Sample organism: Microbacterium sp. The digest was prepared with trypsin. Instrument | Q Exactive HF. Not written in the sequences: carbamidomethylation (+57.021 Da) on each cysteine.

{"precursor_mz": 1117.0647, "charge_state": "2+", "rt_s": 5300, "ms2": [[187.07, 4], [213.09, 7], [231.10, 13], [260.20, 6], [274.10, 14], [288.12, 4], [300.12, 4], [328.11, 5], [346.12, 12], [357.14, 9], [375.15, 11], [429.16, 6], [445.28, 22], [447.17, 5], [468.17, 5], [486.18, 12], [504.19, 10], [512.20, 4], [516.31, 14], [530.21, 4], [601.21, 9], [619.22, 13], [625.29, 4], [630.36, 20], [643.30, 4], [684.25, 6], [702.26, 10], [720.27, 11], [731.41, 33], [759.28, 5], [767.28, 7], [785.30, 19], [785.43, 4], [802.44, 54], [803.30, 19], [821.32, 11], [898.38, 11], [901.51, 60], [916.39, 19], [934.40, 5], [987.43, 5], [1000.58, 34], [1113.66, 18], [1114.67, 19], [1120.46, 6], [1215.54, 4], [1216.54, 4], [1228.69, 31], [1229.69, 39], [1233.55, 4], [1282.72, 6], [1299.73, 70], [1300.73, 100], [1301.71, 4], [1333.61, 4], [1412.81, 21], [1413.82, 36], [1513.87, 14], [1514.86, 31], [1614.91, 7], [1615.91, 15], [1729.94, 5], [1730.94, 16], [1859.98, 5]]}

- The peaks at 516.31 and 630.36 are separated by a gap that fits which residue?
  A residue mass of 114.04, that of asparagine (N), matches the observed gap of 114.05.

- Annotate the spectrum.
  m/z 187.07: internal GE
m/z 213.09: internal ET-H2O
m/z 231.10: internal ET
m/z 260.20: y2+
m/z 274.10: b3+
m/z 288.12: internal GET
m/z 328.11: internal TED-H2O
m/z 346.12: internal TED
m/z 357.14: b4-H2O+
m/z 375.15: b4+
m/z 445.28: y4+
m/z 447.17: internal TEDT
m/z 486.18: b5-H2O+
m/z 504.19: b5+
m/z 516.31: y5+
m/z 601.21: b6-H2O+
m/z 619.22: b6+
m/z 630.36: y6+
m/z 702.26: b7-H2O+
m/z 720.27: b7+
m/z 731.41: y7+
m/z 802.44: y8+
m/z 803.30: b8-H2O+
m/z 821.32: b8+
m/z 901.51: y9+
m/z 916.39: b9-H2O+
m/z 934.40: b9+
m/z 987.43: b10-H2O+
m/z 1000.58: y10+
m/z 1113.66: y11+
m/z 1114.67: y11+ M+1
m/z 1120.46: b11+
m/z 1215.54: b12-H2O+
m/z 1216.54: b12-H2O+ M+1
m/z 1228.69: y12+
m/z 1229.69: y12+ M+1
m/z 1233.55: b12+
m/z 1299.73: y13+
m/z 1300.73: y13+ M+1
m/z 1412.81: y14+
m/z 1413.82: y14+ M+1
m/z 1513.87: y15+
m/z 1614.91: y16+
m/z 1729.94: y17+

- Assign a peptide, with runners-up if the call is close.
  SGETEDTTIADLVVATNAGQIK
Confidence in the match: confident

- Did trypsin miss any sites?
  None.